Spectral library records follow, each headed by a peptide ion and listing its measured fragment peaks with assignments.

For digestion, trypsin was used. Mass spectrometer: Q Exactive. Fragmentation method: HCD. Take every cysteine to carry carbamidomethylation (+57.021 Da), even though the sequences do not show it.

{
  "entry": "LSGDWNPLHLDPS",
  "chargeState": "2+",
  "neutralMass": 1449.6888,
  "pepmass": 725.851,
  "msms": [[101.071, 13.7], [102.055, 10.2], [104.054, 9.1], [110.072, 34.9, "imm H"], [120.081, 64.1], [129.103, 26.3], [130.087, 16.5], [136.076, 55.0], [141.103, 5.9], [147.113, 26.8], [155.118, 9.5], [159.092, 28.8, "imm W"], [169.098, 5.9], [169.134, 4.8], [171.113, 4.7], [173.129, 29.8, "a(2)"], [175.119, 20.6], [183.150, 5.1], [185.092, 10.5, "y(2)-H2O"], [185.165, 13.9], [197.129, 5.8], [199.181, 5.0], [201.124, 32.6, "b(2)"], [203.103, 100.0, "y(2)"], [204.134, 6.0], [213.087, 6.3], [213.160, 4.7], [215.139, 6.2], [219.149, 17.6], [228.134, 10.3], [233.166, 10.1], [240.135, 6.1, "b(3)-H2O"], [247.144, 6.2], [251.151, 10.2], [261.158, 10.5], [288.203, 4.6], [301.131, 6.0], [301.508, 14.7], [305.182, 6.2], [366.177, 13.1, "internal HLD"], [373.171, 9.8, "b(4)"], [566.276, 5.4], [568.271, 11.6, "y(5)"], [572.309, 10.3], [576.320, 39.5], [577.315, 4.6], [690.353, 14.3], [778.410, 30.3, "y(7)"], [853.492, 5.2], [876.437, 10.9], [892.451, 13.2, "y(8)"], [893.436, 4.6], [920.433, 5.1], [966.423, 4.4], [1020.505, 5.5, "b(9)"], [1021.489, 4.6], [1033.512, 4.6], [1048.483, 12.6], [1078.521, 10.5, "y(9)"], [1135.516, 14.1], [1204.572, 4.6], [1248.609, 28.7, "b(11)"], [1250.574, 16.0, "y(11)"], [1337.618, 9.9, "y(12)"]]
}
Estimated confidence: confident, 98%

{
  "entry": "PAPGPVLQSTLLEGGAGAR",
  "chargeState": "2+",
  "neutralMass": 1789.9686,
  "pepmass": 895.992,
  "msms": [[110.072, 1.9], [136.076, 6.0], [141.102, 4.9, "a(2)"], [151.622, 2.1], [155.082, 3.7, "internal PG"], [169.097, 8.2, "b(2)"], [169.133, 2.8, "internal PV-CO"], [175.119, 3.5, "y(1)"], [197.129, 2.5, "internal PV"], [202.082, 3.0], [228.135, 2.7], [233.129, 3.1], [242.150, 2.7, "internal LQ"], [252.133, 2.2, "internal PGP"], [255.146, 5.9], [261.124, 3.7], [273.156, 4.4], [283.140, 8.1], [299.139, 3.5], [301.151, 6.4], [323.171, 3.6, "b(4)"], [323.209, 6.4], [351.203, 12.2, "internal PGPV"], [366.177, 2.3], [374.208, 2.6], [388.219, 2.2], [411.201, 3.8], [429.211, 2.8], [436.292, 3.9], [464.288, 10.0, "internal PGPVL"], [488.259, 7.9, "y(6)"], [552.779, 4.1], [592.348, 5.0, "internal PGPVLQ"], [617.300, 6.7, "y(7)"], [634.307, 2.9], [689.326, 3.9], [730.384, 6.2, "y(8)"], [731.352, 21.8], [734.911, 8.6, "y(15)^2+"], [737.860, 5.5], [763.424, 3.0, "y(16)^2+"], [802.940, 2.8, "y(17)-H2O^2+"], [803.443, 4.5, "y(17)-H2O^2+ iso1"], [811.948, 100.0, "y(17)^2+"], [843.470, 3.9, "y(9)"], [844.442, 4.9], [847.466, 10.4, "b(9)"], [886.983, 2.2, "precursor-H2O^2+"], [887.460, 1.9], [944.518, 6.3, "y(10)"], [1031.549, 16.8, "y(11)"], [1104.552, 28.4], [1142.588, 2.4, "y(12)-NH3"], [1159.609, 19.7, "y(12)"], [1267.613, 4.0], [1272.695, 13.6, "y(13)"], [1364.670, 49.4], [1371.756, 2.0, "y(14)"], [1468.810, 5.3, "y(15)"], [1475.698, 2.0], [1492.728, 3.1], [1525.848, 3.6, "y(16)"], [1622.885, 3.3, "y(17)"], [1623.914, 2.7]]
}
Estimated confidence: confident, 99%

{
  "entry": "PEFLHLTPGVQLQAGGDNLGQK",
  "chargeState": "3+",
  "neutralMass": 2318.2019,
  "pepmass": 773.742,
  "msms": [[101.072, 42.9, "imm Q"], [110.072, 14.5, "imm H"], [120.081, 38.6, "imm F"], [129.102, 11.4, "y(1)-H2O"], [136.076, 11.6], [147.077, 7.9], [147.113, 17.4, "y(1)"], [155.082, 12.7, "internal PG"], [173.128, 7.0], [197.129, 9.7, "internal LT-H2O"], [199.108, 7.0, "a(2)"], [215.139, 8.3, "internal LT"], [227.103, 8.2, "b(2)"], [228.134, 7.8, "internal VQ"], [235.108, 11.1], [242.150, 22.0, "internal QL"], [243.134, 8.2], [254.150, 8.1, "internal PGV"], [258.145, 7.1, "y(2)-NH3"], [332.194, 21.4, "y(3)"], [339.165, 9.7], [348.192, 8.2], [352.199, 8.7, "internal HLT"], [374.171, 7.9, "b(3)"], [382.209, 25.9, "internal PGVQ"], [445.278, 7.6, "y(4)"], [450.246, 7.3], [452.250, 8.2], [485.244, 15.9, "y(10)-H2O^2+"], [496.763, 17.0, "b(9)^2+"], [532.302, 10.2], [533.284, 11.4], [546.299, 19.9, "b(10)^2+"], [554.813, 9.5], [559.325, 14.1, "y(5)"], [596.332, 11.7], [610.329, 44.8, "b(11)^2+"], [623.350, 7.7, "internal PGVQLQ"], [624.314, 20.0, "b(5)"], [666.870, 14.3, "b(12)^2+"], [731.372, 20.9, "y(7)"], [737.398, 33.4, "b(6)"], [741.389, 16.0, "y(15)^2+"], [788.391, 94.4, "y(8)"], [805.396, 9.0], [806.396, 9.5], [820.434, 19.0, "b(7)-H2O"], [836.428, 30.5], [837.430, 32.5], [838.444, 82.5, "b(7)"], [859.428, 100.0, "y(9)"], [969.472, 7.9, "y(10)-H2O"], [970.460, 40.9, "y(10)-NH3"], [987.489, 33.1, "y(10)"], [992.521, 22.3, "b(9)"], [993.544, 11.8], [1006.533, 15.4], [1065.515, 7.1], [1077.563, 13.4], [1091.590, 46.4, "b(10)"], [1100.568, 29.7, "y(11)"], [1138.588, 8.3], [1219.648, 30.2, "b(11)"], [1332.733, 13.0, "b(12)"]]
}
Estimated confidence: confident, 99%

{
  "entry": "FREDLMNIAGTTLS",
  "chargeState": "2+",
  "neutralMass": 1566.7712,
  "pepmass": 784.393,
  "msms": [[104.053, 21.2, "imm M"], [110.072, 14.0], [120.081, 19.6, "imm F"], [136.076, 27.4], [147.113, 12.3], [159.092, 17.7], [167.082, 12.8], [175.120, 16.0], [183.150, 39.7], [185.092, 27.0], [187.144, 35.2, "internal TL-CO"], [197.129, 11.3, "internal TL-H2O"], [201.124, 16.7, "y(2)-H2O"], [211.144, 35.7], [212.103, 11.7], [215.139, 38.6, "internal TL"], [219.134, 35.7, "y(2)"], [224.103, 28.7], [242.114, 27.1], [244.166, 29.1], [295.140, 23.4], [302.172, 10.6, "y(3)-H2O"], [313.150, 15.5], [355.199, 11.2], [383.192, 13.9], [395.692, 13.3], [426.238, 12.4], [453.711, 27.0, "b(7)^2+"], [496.260, 19.1], [510.253, 37.4, "b(8)^2+"], [530.261, 30.6], [534.294, 14.7], [545.772, 23.3, "b(9)^2+"], [548.248, 16.1, "b(4)"], [615.805, 12.2, "b(11)-H2O^2+"], [633.360, 23.4], [657.318, 34.6], [661.330, 19.8, "b(5)"], [666.325, 41.9, "b(12)-H2O^2+"], [693.324, 34.9], [727.362, 38.7], [792.372, 30.2, "b(6)"], [876.520, 35.9], [901.435, 12.9], [906.415, 100.0, "b(7)"], [971.459, 15.4], [972.460, 26.7], [991.503, 39.3, "a(8)"], [1019.500, 87.3, "b(8)"], [1047.516, 10.3], [1062.544, 17.6, "a(9)"], [1071.527, 13.5], [1090.536, 94.9, "b(9)"], [1147.559, 50.5, "b(10)"], [1220.604, 10.4, "a(11)"], [1230.595, 13.8, "b(11)-H2O"], [1242.585, 13.0], [1243.582, 56.3], [1248.604, 27.5, "b(11)"], [1305.630, 16.2], [1331.648, 43.9, "b(12)-H2O"], [1349.651, 27.0, "b(12)"], [1356.670, 23.3], [1357.656, 11.9]]
}
Estimated confidence: confident, 99%

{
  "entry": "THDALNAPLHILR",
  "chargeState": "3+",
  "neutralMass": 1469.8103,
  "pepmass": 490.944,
  "msms": [[110.072, 100.0, "imm H"], [120.081, 32.3], [129.103, 16.1], [130.087, 10.1], [136.076, 44.4], [143.118, 6.4], [147.113, 20.3], [157.133, 7.7], [158.093, 8.4, "y(1)-NH3"], [159.077, 7.4, "internal DA-CO"], [166.062, 10.0], [167.093, 13.9], [170.092, 7.6], [173.129, 21.0], [175.119, 32.0, "y(1)"], [183.150, 20.5, "internal PL-CO"], [187.072, 12.4, "internal DA"], [195.088, 17.1], [198.087, 12.3], [199.181, 9.9], [201.123, 11.3], [207.113, 24.7], [211.119, 6.0, "a(2)"], [211.144, 9.1, "internal PL"], [222.087, 10.8], [228.135, 7.9, "internal LN"], [239.114, 40.6, "b(2)"], [249.160, 8.5], [251.150, 7.7, "internal LH"], [253.094, 9.1, "internal HD"], [269.677, 26.9, "y(4)^2+"], [288.203, 13.6, "y(2)"], [311.173, 9.4], [354.141, 11.8, "b(3)"], [373.227, 19.0], [374.746, 23.2, "y(6)^2+"], [394.707, 29.5], [401.289, 23.6, "y(3)"], [425.179, 12.4, "b(4)"], [437.249, 6.2], [457.263, 19.3, "y(12)^3+"], [468.733, 12.6], [474.234, 36.2], [499.773, 11.2], [535.309, 9.0], [536.321, 23.1], [538.263, 11.1, "b(5)"], [538.347, 41.0, "y(4)"], [571.286, 9.7], [581.303, 7.4], [622.299, 7.3], [651.334, 38.4], [651.435, 10.6, "y(5)"], [652.314, 19.7, "b(6)"], [656.375, 6.4], [684.373, 16.1], [704.380, 9.0], [723.340, 18.8, "b(7)"], [745.448, 16.0], [748.484, 66.2, "y(6)"], [788.404, 25.0], [819.525, 15.3, "y(7)"], [901.488, 7.2], [933.567, 16.6, "y(8)"]]
}
Estimated confidence: confident, 99%